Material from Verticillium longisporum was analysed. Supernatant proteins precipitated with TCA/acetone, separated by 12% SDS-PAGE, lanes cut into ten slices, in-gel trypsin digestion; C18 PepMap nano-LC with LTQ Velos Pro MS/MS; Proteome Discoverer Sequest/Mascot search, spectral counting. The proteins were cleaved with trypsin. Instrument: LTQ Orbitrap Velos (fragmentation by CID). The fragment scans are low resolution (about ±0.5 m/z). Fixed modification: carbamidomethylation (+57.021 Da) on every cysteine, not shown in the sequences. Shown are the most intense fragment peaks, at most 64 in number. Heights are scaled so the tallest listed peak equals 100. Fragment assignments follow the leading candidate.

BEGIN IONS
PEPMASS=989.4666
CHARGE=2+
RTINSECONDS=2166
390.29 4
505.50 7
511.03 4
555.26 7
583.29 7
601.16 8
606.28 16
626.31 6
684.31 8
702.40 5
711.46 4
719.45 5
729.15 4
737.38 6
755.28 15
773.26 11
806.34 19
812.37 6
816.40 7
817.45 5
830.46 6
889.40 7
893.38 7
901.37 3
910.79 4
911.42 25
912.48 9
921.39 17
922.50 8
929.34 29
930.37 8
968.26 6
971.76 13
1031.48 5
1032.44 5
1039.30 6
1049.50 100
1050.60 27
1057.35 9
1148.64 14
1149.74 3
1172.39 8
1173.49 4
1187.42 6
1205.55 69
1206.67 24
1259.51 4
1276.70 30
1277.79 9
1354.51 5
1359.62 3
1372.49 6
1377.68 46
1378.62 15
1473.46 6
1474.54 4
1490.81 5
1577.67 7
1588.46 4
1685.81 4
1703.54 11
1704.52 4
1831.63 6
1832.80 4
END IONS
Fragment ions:
| m/z | ion |
|---|---|
| 390.29 | y3 |
| 606.28 | y5 |
| 719.45 | y6 |
| 806.34 | y7 |
| 921.39 | y8 |
| 1049.50 | y10 |
| 1148.64 | y11 |
| 1205.55 | y12 |
| 1276.70 | y13 |
| 1377.68 | y14 |
| 1490.81 | y15 |
| 1577.67 | y16 |
| 889.40 | y18++ |
| 601.16 | b6 |
| 773.26 | b8 |
| 830.46 | b9 |
| 929.34 | b10 |
| 1057.35 | b12 |
| 1172.39 | b13 |
| 1372.49 | b15 |
| 1703.54 | b18 |
| 1831.63 | b19 |
| 1031.48 | y10-H2O |
| 1187.42 | y12-H2O |
| 1359.62 | y14-H2O |
| 583.29 | b6-H2O |
| 684.31 | b7-H2O |
| 755.28 | b8-H2O |
| 812.37 | b9-H2O |
| 911.42 | b10-H2O |
| 1354.51 | b15-H2O |
| 1685.81 | b18-H2O |
| 901.37 | a10 |
| 912.48 | b10-H2O isotope |
| 922.50 | y8 isotope |
| 930.37 | b10 isotope |
| 1050.60 | y10 isotope |
| 1149.74 | y11 isotope |
| 1173.49 | b13 isotope |
| 1206.67 | y12 isotope |
| 1277.79 | y13 isotope |
| 1378.62 | y14 isotope |
| 1704.52 | b18 isotope |
| 1832.80 | b19 isotope |
Proposed peptides: {"AEAESITAGVGADSLTDDQK": 0.99}
Molecular formula: C80H132N22O36; Monoisotopic mass: 1976.9175 Da; Mass error: +0.6 ppm; Share of listed intensity explained: 85%; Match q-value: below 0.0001; Observed mass: 1976.919 Da; Residues whose order the peaks leave open: A1-E2, A3-E4, G11-A12, T16-D17